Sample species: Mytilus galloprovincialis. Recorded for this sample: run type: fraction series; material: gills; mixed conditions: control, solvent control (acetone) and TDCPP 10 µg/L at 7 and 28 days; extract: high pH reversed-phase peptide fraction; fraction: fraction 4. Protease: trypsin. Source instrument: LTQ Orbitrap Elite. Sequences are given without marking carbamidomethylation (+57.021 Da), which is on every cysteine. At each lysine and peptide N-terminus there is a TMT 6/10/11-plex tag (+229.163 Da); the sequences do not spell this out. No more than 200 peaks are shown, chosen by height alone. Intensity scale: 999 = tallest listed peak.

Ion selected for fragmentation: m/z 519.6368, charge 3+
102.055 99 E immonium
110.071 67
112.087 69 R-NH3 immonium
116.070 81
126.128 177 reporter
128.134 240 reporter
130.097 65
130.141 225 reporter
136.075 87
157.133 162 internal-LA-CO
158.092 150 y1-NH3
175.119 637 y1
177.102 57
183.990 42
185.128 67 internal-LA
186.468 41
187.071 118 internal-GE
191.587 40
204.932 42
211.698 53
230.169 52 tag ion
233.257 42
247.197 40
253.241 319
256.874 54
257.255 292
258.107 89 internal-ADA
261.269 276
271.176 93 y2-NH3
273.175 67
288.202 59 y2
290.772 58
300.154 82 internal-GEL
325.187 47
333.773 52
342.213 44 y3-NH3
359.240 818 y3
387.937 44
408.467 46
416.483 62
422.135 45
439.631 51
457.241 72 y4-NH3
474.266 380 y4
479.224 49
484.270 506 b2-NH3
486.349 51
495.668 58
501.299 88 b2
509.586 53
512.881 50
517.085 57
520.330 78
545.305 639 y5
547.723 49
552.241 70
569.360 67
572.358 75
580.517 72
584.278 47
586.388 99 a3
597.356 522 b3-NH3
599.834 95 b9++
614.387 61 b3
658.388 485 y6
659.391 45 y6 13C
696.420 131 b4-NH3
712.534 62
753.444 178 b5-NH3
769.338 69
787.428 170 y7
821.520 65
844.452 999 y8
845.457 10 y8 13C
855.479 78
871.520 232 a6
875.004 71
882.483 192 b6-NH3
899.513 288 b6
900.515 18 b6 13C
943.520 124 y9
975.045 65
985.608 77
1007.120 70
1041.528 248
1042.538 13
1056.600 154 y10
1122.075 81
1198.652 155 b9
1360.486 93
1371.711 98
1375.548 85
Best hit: RDIVGELADAIR, probability 0.50 / RDLVGELADAIR, probability 0.50
The sequence fits with Ile and with Leu.